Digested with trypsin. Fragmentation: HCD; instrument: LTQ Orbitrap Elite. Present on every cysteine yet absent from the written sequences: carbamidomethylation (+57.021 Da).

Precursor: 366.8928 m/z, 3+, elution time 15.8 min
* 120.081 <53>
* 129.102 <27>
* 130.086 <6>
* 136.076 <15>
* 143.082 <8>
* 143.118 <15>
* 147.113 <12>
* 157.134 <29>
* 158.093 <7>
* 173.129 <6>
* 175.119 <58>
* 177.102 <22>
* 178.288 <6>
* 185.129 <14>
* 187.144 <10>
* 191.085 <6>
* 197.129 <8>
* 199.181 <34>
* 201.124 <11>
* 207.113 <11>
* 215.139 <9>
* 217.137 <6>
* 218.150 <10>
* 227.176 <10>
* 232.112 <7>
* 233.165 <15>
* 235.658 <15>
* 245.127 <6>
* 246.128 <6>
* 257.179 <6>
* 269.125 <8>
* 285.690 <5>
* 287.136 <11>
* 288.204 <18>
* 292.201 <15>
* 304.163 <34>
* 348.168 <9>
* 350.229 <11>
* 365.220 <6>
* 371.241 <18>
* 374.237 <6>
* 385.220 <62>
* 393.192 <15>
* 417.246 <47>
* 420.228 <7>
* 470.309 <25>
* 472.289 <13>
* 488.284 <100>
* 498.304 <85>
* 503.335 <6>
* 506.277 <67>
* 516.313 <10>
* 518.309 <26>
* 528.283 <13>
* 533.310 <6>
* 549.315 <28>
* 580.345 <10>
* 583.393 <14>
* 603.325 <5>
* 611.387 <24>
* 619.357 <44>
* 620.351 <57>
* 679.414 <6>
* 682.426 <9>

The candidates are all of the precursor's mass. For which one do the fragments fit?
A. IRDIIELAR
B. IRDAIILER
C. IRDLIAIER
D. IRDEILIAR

IRDLIAIER, choice C. Compare the matched b and y ions: 5 for A, 5 for B, 8 for C and 2 for D.

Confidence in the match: 99%
Identified fragments: 488.28 y4, 498.30 b4, 385.22 b3, 175.12 y1, 417.25 y3, 304.16 y2, 470.31 a4, 611.39 b5, 583.39 a5, 287.14 y2-NH3, 682.43 b6, 158.09 y1-NH3